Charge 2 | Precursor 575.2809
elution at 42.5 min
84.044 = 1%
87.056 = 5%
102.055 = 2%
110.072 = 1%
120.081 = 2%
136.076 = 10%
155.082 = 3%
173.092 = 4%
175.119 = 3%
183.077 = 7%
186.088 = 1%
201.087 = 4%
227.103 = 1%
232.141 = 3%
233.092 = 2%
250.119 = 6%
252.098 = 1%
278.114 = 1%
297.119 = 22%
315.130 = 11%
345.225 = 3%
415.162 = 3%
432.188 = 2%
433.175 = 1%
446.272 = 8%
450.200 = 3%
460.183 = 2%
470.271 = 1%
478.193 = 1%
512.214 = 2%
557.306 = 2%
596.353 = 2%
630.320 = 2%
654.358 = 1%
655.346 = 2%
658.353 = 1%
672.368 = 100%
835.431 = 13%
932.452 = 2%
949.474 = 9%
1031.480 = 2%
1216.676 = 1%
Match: EANYPETLGR
Confidence in the match: 99%
Mass error: +0.9 ppm; Intensity explained: 90%; Cleavages seen: 7 of 9; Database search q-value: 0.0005; Protein match: SEC14-like protein 1 (SEC14L1, Q92503); Location: 422-431; Precursor neutral mass: 1148.547 Da; Order not shown by the fragments: E1-A2, P5-E6
What each peak is: 84.044 immonium E-H2O, 87.056 immonium N, 102.055 a1, 136.076 immonium Y, 173.092 a2, 175.119 y1, 183.077 b2-H2O, 186.088 internal AN, 201.087 b2, 227.103 internal PE, 232.141 y2, 250.119 internal NY-CO, 278.114 internal NY, 297.119 b3-H2O, 315.130 b3, 345.225 y3, 446.272 y4, 450.200 a4, 460.183 b4-H2O, 478.193 b4, 557.306 y5-H2O, 654.358 y6-H2O, 655.346 y6-NH3, 672.368 y6, 835.431 y7, 932.452 y8-NH3, 949.474 y8

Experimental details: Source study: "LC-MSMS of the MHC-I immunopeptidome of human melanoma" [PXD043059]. Derived from Homo sapiens. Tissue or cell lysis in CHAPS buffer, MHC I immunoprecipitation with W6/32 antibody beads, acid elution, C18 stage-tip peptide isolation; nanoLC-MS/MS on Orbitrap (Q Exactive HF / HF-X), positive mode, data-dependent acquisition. Conditions of this sample: extract: MHC class I immunoprecipitated peptides. Undigested sample; no protease applied.